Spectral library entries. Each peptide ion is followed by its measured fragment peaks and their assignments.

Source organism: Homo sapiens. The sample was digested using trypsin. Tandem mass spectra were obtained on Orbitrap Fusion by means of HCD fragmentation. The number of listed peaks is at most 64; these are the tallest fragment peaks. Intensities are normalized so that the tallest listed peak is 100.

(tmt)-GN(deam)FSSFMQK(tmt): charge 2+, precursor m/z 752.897
(110.071,4)
(120.081,5) imm. F
(136.075,4)
(173.149,3)
(173.456,15)
(230.170,38) whole tag
(248.181,13)
(266.691,3)
(281.080,4)
(287.192,8) b1
(301.207,3)
(305.202,15)
(330.234,5)
(344.127,3)
(376.275,30) y1
(400.275,3)
(401.216,4)
(402.218,100) b2
(447.312,11)
(472.206,4)
(473.330,4)
(489.360,3)
(504.335,11) y2
(513.360,6)
(518.191,4)
(536.202,16)
(549.288,6) b3
(559.327,3)
(561.276,5)
(612.431,4)
(635.375,9) y3
(636.320,3) b4
(722.392,6)
(723.351,3) b5
(727.455,13)
(743.889,5) precursor-H2O^2+
(744.391,9) precursor-NH3^2+
(782.444,5) y4
(834.470,3)
(835.472,5)
(840.539,8)
(842.426,3) a6
(869.477,5) y5
(870.420,5) b6
(946.448,4)
(949.433,4)
(956.507,11) y6
(969.581,20)
(1001.460,6) b7
(1050.540,5)
(1064.579,3)
(1073.522,3)
(1074.519,3)
(1103.576,72) y7
(1129.517,6) b8
(1147.526,5)
(1172.596,4)
(1201.576,3) y8-NH3
(1218.604,7) y8
(1275.622,8)
(1329.635,5)
(1346.660,23)
(1347.659,43)
(1350.672,23)
Certainty: confident

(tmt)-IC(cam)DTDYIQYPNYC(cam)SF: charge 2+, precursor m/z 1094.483
(133.043,6) imm. C(cam)
(136.076,19) imm. Y
(138.055,17)
(168.065,9)
(173.451,5)
(173.460,58)
(181.097,6)
(184.108,5) PN-CO internal
(204.087,10)
(212.103,44) PN internal
(220.075,4) C(cam)S-CO internal
(230.170,30) whole tag
(232.140,4)
(248.069,10) C(cam)S internal
(248.180,7)
(315.259,7) a1
(324.101,8) YC(cam) internal
(329.239,4)
(343.254,18) b1
(347.171,9)
(375.166,43) YPN internal
(376.276,10)
(413.149,11) y3
(444.188,5)
(507.202,8)
(518.171,5)
(535.199,11) PNYC(cam) internal
(605.350,22)
(618.311,24) b3
(755.457,28)
(762.400,5)
(768.413,10)
(787.308,22) y6
(833.388,4)
(834.387,80) b5
(853.434,6)
(887.484,5)
(915.482,10)
(950.377,6) y7
(969.454,16) a6
(996.447,4)
(997.451,83) b6
(1004.478,7)
(1072.551,19)
(1073.054,31)
(1082.542,8) a7
(1085.551,6)
(1086.046,20)
(1092.530,4) b7-H2O
(1110.534,69) b7
(1127.558,8)
(1210.599,15) a8
(1214.150,8)
(1220.580,5) b8-H2O
(1229.630,12)
(1237.590,6)
(1238.593,100) b8
(1272.633,5)
(1308.635,7)
(1373.657,12) a9
(1376.701,5)
(1401.652,28) b9
(1539.751,5)
(1928.981,8)
Certainty: confident